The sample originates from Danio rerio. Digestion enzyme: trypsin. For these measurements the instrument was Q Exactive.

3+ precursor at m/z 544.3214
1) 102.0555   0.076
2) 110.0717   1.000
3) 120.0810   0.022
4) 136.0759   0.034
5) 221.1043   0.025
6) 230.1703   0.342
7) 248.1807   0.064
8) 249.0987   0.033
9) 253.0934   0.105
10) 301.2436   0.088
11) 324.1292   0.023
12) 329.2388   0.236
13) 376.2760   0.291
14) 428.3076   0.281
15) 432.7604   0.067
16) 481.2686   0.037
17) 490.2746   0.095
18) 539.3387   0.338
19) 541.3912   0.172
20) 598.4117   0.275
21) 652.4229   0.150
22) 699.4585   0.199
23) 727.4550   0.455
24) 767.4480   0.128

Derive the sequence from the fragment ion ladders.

For precursor m/z 544.3214 and charge 3+: neutral mass 1629.942 Da.

y ladder, starting at 19.018 for water plus a proton, read from the C-terminus:
y1 376.2760: +357.2582 = K(+229.16)
y2 539.3387: +163.0627 = Y
y3 652.4229: +113.0842 = L/I
y4 767.4480: +115.0251 = D
The whole peptide (MH+) lies 863.50 above the last y ion, matching unidentified residues

b-ion series, N-terminus onward, starting at 1.007 (a proton):
b1 329.2388: +328.2315 = V with the terminal +229.16
b2 428.3076: +99.0688 = V
b3 541.3912: +113.0836 = L/I
b4 598.4117: +57.0205 = G
b5 727.4550: +129.0433 = E

From b 727.4550, y 767.4480 and the neutral mass: 137.05 = H

matched_peptide = [+229.1629]-VVLGEHDIYK[+229.1629]; calculated_mass = 1629.950 Da. These steps cannot tell L from I.

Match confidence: 99%
Annotation: imm(E) = 102.06; imm(H) = 110.07; imm(Y) = 136.08; cleaved tag = 230.17; internal HD = 253.09; a1 = 301.24; internal GEH = 324.13; b1 = 329.24; y1 = 376.28; b2 = 428.31; b6++ = 432.76; b7-H2O++ = 481.27; b7++ = 490.27; y2 = 539.34; b3 = 541.39; b4 = 598.41; y3 = 652.42; a5 = 699.46; b5 = 727.46; y4 = 767.45